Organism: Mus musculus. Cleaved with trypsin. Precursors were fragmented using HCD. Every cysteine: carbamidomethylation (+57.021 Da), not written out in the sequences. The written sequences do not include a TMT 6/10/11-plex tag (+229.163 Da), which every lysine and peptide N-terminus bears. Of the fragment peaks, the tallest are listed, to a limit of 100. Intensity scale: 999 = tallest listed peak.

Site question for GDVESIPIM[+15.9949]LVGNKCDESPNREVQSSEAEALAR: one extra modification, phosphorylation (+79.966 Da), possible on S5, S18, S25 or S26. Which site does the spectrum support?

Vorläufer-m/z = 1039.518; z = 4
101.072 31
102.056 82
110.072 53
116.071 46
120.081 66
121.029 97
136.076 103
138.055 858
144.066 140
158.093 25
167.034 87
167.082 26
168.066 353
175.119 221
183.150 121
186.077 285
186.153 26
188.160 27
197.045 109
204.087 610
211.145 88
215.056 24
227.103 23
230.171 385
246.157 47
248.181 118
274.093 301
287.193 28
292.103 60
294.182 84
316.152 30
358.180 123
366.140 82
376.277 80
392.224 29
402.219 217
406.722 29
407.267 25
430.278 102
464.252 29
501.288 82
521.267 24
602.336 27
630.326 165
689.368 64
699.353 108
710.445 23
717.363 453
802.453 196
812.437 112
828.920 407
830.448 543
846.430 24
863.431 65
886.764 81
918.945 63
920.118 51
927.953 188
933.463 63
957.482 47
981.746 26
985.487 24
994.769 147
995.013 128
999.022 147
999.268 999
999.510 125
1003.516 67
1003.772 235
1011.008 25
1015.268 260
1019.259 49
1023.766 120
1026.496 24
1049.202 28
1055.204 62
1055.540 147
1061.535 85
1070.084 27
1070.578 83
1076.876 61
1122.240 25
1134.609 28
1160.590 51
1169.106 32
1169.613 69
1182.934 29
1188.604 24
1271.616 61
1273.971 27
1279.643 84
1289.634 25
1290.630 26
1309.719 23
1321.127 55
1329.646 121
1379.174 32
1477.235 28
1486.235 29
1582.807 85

With the modification on S18 there is a fit to y15++ at 828.920, y9 at 933.463 and y10 at 1061.535; with it on S25 there is not. Putting the modification on S18 matches y15++ at 828.920, y9 at 933.463 and y10 at 1061.535; putting it on S26 does not. On the basis of b5 at 717.363 and b6 at 830.448, the site that fits is S18, not S5. The residue carrying it is S18: GDVESIPIM[+15.9949]LVGNKCDES[+79.9663]PNREVQSSEAEALAR.

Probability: 99%
Marked peaks: {"101.07": "Q immonium", "102.06": "E immonium", "158.09": "y1-NH3", "175.12": "y1", "230.17": "whole tag", "246.16": "y2", "287.19": "b1", "316.15": "int VES", "358.18": "int PIM[+15.9949]", "402.22": "b2", "430.28": "y4", "501.29": "b3", "602.34": "a4", "630.33": "b4", "689.37": "a5", "699.35": "b5-H2O", "717.36": "b5", "802.45": "a6", "812.44": "b6-H2O", "828.92": "y15++", "830.45": "b6", "846.43": "y8", "863.43": "y16-H3PO4++", "927.95": "y17-H3PO4++", "933.46": "y9", "1061.54": "y10", "1160.59": "y11", "1169.61": "b9-H2O", "1271.62": "y12-H2O", "1289.63": "y12", "1290.63": "y12 M+1", "1329.65": "y22-H3PO4++", "1379.17": "y23-H3PO4++"}